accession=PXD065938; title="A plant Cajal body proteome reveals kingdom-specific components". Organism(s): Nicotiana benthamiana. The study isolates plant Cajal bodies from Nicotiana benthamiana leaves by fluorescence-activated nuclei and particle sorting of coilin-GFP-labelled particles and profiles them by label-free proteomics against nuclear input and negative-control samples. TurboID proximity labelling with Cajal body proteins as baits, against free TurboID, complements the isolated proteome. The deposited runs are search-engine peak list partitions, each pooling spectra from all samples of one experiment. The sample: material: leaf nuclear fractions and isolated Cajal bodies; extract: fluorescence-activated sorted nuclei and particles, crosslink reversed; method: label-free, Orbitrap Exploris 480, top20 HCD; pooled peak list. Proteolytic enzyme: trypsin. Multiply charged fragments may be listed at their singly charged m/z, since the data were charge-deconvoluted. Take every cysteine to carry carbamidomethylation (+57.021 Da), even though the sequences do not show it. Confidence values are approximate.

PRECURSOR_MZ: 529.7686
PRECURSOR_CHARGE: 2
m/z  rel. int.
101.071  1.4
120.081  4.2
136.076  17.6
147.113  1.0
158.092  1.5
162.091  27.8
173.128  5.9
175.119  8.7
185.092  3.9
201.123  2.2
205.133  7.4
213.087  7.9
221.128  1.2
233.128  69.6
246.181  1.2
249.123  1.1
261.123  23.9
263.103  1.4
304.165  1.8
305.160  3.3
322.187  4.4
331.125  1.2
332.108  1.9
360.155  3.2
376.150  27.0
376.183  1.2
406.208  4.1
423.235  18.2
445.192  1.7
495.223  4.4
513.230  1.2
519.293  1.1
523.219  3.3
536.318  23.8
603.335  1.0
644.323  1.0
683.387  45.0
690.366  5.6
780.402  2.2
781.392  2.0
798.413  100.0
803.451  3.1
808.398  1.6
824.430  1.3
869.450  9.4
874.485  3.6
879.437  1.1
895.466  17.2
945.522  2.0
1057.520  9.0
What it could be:
1. [Delta:H(2)C(2)]-YADFLTFR, 85%
Mass error: -0.6 ppm; Intensity explained: 82%; Bonds covered: 7 of 7; Observed mass: 1057.523 Da
Interpreted peaks: immonium F at 120.081 | immonium Y at 136.076 | y1-NH3 at 158.092 | a1 at 162.091 | y1 at 175.119 | internal TF-CO at 221.128 | a2 at 233.128 | internal TF at 249.123 | b2 at 261.123 | internal DF at 263.103 | y2-NH3 at 305.160 | y2 at 322.187 | b3 at 376.150 | internal DFL at 376.183 | y3-NH3 at 406.208 | y3 at 423.235 | a4 at 495.223 | y4-NH3 at 519.293 | b4 at 523.219 | y4 at 536.318 | y5 at 683.387 | y6-H2O at 780.402 | y6-NH3 at 781.392 | y6 at 798.413 | y7 at 869.450